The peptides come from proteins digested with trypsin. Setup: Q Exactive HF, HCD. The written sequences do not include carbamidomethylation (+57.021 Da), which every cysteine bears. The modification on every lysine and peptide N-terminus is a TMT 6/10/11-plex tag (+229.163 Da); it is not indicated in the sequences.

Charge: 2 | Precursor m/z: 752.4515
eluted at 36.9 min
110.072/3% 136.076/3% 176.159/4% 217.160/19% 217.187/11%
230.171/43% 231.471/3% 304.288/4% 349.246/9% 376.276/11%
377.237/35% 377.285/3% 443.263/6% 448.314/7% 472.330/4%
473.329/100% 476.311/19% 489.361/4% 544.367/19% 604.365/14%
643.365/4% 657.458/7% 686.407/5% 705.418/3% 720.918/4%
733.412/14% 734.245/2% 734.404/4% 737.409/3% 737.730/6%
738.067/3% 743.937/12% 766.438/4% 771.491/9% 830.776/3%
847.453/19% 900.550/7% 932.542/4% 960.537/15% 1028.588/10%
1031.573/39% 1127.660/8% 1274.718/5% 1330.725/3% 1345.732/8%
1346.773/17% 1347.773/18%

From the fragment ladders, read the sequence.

Since the precursor at m/z 752.4515 has charge 2+, its neutral mass is 1502.888 Da.

y series, read from the C-terminus, starting from water plus a proton (19.018):
y1 376.276: +357.258 = K(+229.16)
y2 473.329: +97.053 = P
y3 544.367: +71.038 = A
y4 657.458: +113.091 = L/I
y5 771.491: +114.033 = N
y6 900.550: +129.059 = E
y8 1127.660: +227.110 = a gap that could be L/I + N, or Q + V
From the last y ion to the whole peptide (MH+): 376.24 = F with the terminal +229.16

The b ladder begins at 1.007 (a proton) and is read from the N-terminus:
b1 377.237: +376.230 = F with the terminal +229.16
b2 476.311: +99.074 = V
b3 604.365: +128.054 = Q
b4 733.412: +129.047 = E
b5 847.453: +114.041 = N
b6 960.537: +113.084 = L/I
b7 1031.573: +71.036 = A
Last b ion to MH+ minus water: 454.31 = a gap that could be K(+229.16) + P

Matched peptide: FVQENLAPK. Calculated mass: 1502.886 Da. The mass differences alone cannot distinguish L from I.

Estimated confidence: 99%
Fragment assignments: intact tag (230.171), a1 (349.246), y1 (376.276), b1 (377.237), a2 (448.314), y2 (473.329), b2 (476.311), y3 (544.367), b3 (604.365), y4 (657.458), a4 (705.418), b4 (733.412), prec-NH3++ (743.937), y5 (771.491), b5 (847.453), y6 (900.550), a6 (932.542), b6 (960.537), y7 (1028.588), b7 (1031.573), y8 (1127.660)